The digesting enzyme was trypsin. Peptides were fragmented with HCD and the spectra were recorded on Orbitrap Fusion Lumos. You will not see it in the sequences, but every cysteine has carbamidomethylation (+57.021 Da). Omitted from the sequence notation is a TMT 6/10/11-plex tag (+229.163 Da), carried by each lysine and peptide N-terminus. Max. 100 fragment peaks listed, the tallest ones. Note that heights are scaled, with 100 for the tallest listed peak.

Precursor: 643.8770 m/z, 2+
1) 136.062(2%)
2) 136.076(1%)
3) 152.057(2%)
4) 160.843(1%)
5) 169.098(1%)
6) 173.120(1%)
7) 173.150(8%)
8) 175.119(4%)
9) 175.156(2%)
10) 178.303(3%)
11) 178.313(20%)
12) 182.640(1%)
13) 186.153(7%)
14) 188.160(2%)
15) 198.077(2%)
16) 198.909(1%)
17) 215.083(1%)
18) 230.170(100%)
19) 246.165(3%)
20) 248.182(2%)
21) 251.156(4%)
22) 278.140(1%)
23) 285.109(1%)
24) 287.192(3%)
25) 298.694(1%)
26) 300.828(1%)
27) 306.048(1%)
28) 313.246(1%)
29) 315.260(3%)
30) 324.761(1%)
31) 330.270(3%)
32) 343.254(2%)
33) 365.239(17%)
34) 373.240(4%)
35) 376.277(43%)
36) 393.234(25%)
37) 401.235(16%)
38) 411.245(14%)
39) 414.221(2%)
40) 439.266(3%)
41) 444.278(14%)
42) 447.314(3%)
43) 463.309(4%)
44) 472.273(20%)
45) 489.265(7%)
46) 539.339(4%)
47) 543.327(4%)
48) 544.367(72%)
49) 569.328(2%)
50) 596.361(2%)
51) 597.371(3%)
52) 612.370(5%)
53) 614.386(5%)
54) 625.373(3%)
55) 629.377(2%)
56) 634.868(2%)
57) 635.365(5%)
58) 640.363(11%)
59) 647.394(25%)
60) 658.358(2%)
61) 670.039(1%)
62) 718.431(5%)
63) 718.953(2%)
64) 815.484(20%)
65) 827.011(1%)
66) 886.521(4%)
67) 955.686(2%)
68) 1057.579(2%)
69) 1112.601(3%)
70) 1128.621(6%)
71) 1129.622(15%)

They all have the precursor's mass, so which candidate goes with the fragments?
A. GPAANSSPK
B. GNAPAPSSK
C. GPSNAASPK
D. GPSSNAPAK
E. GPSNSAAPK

Option B, GNAPAPSSK. Counting the matched b and y ions gives 4 for A, 11 for B, 2 for C, 4 for D and 3 for E.

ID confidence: 0.99
Peak assignments:
| m/z | ion |
|---|---|
| 376.277 | y1 |
| 463.309 | y2 |
| 647.394 | y4 |
| 718.431 | y5 |
| 815.484 | y6 |
| 886.521 | y7 |
| 287.192 | b1 |
| 401.235 | b2 |
| 472.273 | b3 |
| 569.328 | b4 |
| 640.363 | b5 |
| 629.377 | y4-H2O |
| 373.240 | a2 |
| 444.278 | a3 |
| 612.370 | a5 |
| 634.868 | precursor-H2O++ |
| 635.365 | precursor-NH3++ |
| 230.170 | tag ion |